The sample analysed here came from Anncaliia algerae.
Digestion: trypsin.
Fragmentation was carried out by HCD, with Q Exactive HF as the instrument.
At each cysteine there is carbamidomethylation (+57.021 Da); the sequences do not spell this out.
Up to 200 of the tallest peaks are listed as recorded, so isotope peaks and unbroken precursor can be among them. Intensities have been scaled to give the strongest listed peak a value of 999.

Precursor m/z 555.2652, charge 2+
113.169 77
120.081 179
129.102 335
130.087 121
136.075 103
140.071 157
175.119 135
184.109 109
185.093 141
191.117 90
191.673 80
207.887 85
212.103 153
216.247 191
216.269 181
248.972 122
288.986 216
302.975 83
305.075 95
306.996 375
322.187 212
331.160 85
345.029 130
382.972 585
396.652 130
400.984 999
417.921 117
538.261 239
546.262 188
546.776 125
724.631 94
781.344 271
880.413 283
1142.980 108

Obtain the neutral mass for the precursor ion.
Subtract 1.00728 from the m/z and multiply the result by 2: 1108.516 Da.

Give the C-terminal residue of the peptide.
Arginine, symbol R.

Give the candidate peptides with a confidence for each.
QTVNESEFR
Est. probability: 99%

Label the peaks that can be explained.
imm(F) at 120.081, y1 at 175.119, b2-H2O at 212.103, y2 at 322.187, y4 at 538.261, p-H2O 2+ at 546.262, y6 at 781.344, y7 at 880.413

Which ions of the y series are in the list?
y1, y2, y4, y6 and y7.

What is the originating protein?
Signal recognition particle receptor subunit alpha homolog (H312_03243, A0A059EX92), residues 186 to 194.

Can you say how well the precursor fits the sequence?
+0.9 ppm, based on a calculated m/z of 555.2647.

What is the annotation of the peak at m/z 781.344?
The identity of the m/z 781.344 peak is y6: the last 6 residues (NESEFR), charge 1+.